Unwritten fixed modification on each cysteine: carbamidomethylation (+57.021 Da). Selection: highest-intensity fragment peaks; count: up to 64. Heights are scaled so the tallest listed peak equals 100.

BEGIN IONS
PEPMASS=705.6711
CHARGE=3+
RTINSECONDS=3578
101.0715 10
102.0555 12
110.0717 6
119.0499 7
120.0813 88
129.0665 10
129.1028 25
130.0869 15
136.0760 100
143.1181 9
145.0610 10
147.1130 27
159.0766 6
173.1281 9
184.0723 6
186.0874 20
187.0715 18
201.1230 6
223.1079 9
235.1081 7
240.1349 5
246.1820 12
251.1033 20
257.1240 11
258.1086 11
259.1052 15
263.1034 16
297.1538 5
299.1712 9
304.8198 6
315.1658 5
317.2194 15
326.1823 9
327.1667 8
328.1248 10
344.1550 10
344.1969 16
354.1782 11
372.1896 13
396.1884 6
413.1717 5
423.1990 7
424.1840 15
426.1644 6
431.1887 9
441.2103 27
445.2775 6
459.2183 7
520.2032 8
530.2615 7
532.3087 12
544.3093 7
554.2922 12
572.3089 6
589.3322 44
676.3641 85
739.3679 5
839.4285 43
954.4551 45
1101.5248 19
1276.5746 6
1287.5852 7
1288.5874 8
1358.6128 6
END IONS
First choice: GSGGLSIGQAGEFDYSGSQAVK
Confidence: near certain, 99%
Molecular formula: C90H139N25O34 | Error: -0.1 ppm | Matched intensity: 86% | Protein: Carbamoyl-phosphate synthase [ammonia], mitochondrial (CPS1, P31327) | Position in protein: 429-450 | Residues the ladder does not order: G1-S2, G8-A10, G11-E12
Peak annotations: 136.0760 [immonium Y], 120.0813 [immonium F], 676.3641 [y7], 954.4551 [y9], 589.3322 [y6], 839.4285 [y8], 147.1130 [y1], 441.2103 [b6-H2O], 129.1028 [y1-H2O], 251.1033 [int. YS], 186.0874 [int. GQ], 1101.5248 [y10], 187.0715 [int. GE], 263.1034 [int. FD], 259.1052 [b4], 317.2194 [y3], 130.0869 [y1-NH3], 372.1896 [b5], 554.2922 [b7-H2O], 102.0555 [immonium E], 246.1820 [y2], 532.3087 [y5], 354.1782 [b5-H2O], 258.1086 [int. AGE], 257.1240 [int. GQA], 145.0610 [b2], 344.1550 [int. GSQA], 129.0665 [int. AG], 101.0715 [immonium Q], 299.1712 [int. IGQ], 173.1281 [int. LS-CO], 223.1079 [int. YS-CO], 1288.5874 [y12+i], 459.2183 [b6], 235.1081 [int. FD-CO], 1287.5852 [y12], 544.3093 [a7], 184.0723 [b3-H2O], 159.0766 [int. GE-CO], 1276.5746 [b14], 201.1230 [int. LS], 572.3089 [b7], 426.1644 [int. FDY], 445.2775 [y4], 315.1658 [int. SGGL], 739.3679 [b9-H2O]

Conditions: The sample was prepared from Homo sapiens. Experimental condition: material: liver tissue; method: LC-MS/MS, Q Exactive HF. The method of fragmentation was HCD.